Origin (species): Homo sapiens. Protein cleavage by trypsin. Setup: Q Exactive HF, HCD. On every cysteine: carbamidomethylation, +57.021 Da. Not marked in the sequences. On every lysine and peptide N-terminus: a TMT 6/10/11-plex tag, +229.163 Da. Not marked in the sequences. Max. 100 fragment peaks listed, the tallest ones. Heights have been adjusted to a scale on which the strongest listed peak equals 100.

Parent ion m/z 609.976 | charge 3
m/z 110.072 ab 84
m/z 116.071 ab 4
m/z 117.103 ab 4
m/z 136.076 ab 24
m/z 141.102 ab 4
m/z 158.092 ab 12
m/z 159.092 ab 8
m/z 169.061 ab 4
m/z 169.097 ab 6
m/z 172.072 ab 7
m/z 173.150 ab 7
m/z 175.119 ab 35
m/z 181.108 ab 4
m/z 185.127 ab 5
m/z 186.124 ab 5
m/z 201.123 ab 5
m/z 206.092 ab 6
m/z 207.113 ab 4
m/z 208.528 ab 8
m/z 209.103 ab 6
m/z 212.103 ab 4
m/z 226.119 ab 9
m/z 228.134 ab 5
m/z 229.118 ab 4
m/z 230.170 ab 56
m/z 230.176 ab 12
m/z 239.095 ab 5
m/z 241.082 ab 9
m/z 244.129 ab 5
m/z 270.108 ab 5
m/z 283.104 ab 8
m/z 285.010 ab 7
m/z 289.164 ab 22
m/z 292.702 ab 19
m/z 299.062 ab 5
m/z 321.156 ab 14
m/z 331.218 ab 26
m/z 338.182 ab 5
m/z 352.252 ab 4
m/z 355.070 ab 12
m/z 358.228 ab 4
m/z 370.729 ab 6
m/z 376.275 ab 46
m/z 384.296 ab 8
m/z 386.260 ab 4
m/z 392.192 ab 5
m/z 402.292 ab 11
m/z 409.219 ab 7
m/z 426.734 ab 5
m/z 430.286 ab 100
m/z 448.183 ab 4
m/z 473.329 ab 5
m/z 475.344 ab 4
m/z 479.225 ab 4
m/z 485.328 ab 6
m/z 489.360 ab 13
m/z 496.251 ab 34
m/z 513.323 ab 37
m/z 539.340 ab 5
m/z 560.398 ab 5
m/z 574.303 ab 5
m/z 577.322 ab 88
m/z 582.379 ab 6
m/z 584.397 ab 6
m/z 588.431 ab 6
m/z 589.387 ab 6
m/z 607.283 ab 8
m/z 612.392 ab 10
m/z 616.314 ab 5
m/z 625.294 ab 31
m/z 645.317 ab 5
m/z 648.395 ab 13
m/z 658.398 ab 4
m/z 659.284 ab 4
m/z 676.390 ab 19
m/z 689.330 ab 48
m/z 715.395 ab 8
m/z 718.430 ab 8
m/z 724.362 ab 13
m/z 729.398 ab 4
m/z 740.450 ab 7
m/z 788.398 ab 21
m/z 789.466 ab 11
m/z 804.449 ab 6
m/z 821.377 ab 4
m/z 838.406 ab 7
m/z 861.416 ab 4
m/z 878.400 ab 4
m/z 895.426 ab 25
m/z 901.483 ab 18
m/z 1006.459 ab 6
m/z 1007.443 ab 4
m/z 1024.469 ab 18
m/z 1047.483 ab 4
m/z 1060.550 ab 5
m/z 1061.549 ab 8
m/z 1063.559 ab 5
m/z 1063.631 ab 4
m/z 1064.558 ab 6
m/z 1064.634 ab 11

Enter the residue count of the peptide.
14 residues.

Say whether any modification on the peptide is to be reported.
Yes. The peptide carries the following: oxidation on M3.

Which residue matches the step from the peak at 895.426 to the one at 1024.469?
Subtraction gives 129.043, which matches the residue mass of glutamate (E) (129.043).

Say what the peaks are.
[(175.12, "y1"), (338.18, "y2"), (409.22, "y3"), (496.25, "y4"), (625.29, "y5"), (724.36, "y6"), (838.41, "y7"), (895.43, "y8"), (1024.47, "y9"), (331.22, "b1"), (430.29, "b2"), (577.32, "b3"), (676.39, "b4"), (804.45, "b5"), (158.09, "y1-NH3"), (321.16, "y2-NH3"), (392.19, "y3-NH3"), (479.23, "y4-NH3"), (607.28, "y5-H2O"), (821.38, "y7-NH3"), (878.40, "y8-NH3"), (1006.46, "y9-H2O"), (1007.44, "y9-NH3"), (513.32, "b3-CH4SO"), (612.39, "b4-CH4SO"), (740.45, "b5-CH4SO"), (402.29, "a2"), (648.40, "a4"), (172.07, "internal GN"), (201.12, "internal VE-CO"), (228.13, "internal VQ"), (229.12, "internal VE"), (136.08, "Imm-Y"), (230.17, "tag ion")]

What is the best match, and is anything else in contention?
{"TVM[Oxidation]VQEGNVESAYR": "high"}

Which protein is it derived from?
Small ribosomal subunit protein bS21m (MRPS21, P82921), residues 11 to 24.